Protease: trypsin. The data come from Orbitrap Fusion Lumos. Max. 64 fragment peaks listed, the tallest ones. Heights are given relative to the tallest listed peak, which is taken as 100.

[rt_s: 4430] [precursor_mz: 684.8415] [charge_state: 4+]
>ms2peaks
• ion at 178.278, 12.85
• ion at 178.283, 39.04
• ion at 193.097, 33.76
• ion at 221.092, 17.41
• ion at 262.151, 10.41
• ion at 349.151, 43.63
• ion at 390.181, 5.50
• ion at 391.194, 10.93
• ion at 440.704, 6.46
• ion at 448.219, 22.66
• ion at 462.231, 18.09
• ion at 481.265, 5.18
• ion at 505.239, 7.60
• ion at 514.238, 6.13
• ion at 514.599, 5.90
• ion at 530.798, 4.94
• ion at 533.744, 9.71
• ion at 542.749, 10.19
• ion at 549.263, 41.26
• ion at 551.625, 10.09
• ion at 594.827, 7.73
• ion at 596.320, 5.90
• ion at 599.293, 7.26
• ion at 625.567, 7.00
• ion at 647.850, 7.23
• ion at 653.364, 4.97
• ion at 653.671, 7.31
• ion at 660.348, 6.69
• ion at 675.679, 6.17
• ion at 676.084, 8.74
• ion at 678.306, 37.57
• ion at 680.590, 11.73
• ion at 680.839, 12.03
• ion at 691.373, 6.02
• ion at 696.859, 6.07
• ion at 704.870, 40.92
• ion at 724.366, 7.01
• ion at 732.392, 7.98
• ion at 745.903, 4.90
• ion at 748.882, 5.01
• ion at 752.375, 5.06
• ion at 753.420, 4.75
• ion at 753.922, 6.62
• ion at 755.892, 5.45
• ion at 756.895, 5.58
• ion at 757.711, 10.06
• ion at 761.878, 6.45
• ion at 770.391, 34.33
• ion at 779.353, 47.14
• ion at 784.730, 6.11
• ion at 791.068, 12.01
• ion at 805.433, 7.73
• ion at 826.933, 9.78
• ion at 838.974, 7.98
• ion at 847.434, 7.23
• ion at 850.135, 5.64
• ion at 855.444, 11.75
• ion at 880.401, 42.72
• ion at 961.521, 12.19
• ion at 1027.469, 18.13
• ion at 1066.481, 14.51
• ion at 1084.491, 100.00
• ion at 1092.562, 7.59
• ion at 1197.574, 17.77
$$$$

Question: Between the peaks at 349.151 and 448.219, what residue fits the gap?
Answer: Taking the difference yields 99.068, in agreement with valine (V), residue mass 99.068.

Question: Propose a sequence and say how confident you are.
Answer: GYQVGGAIHIIANNMIGFTTESAESR (99%)

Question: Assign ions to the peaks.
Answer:
mz,ion
193.10,a2
221.09,b2
262.15,y2
349.15,b3
390.18,y7 2+
391.19,y3
440.70,y8 2+
448.22,b4
462.23,y4
505.24,b5
514.24,y9 2+
533.74,y10-H2O 2+
542.75,y10 2+
549.26,y5
599.29,y11 2+
647.85,b13 2+
678.31,y6
680.59,precursor-NH3 4+
680.84,precursor-NH3 4+ isotope
704.87,b14 2+
761.88,b15-NH3 2+
770.39,b15 2+
779.35,y7
826.93,b16 2+
855.44,b17 2+
880.40,y8
1027.47,y9
1066.48,y10-H2O
1084.49,y10
1197.57,y11

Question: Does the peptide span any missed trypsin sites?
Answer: There are none.

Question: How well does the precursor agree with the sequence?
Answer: Theoretical m/z 684.8407; mass error +1.2 ppm.

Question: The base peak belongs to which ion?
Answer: m/z 1084.491 is due to y10, that is, the last 10 residues (GFTTESAESR), charge 1+.

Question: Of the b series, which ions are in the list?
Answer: b2, b3, b4, b5, b13, b14, b15, b16 and b17.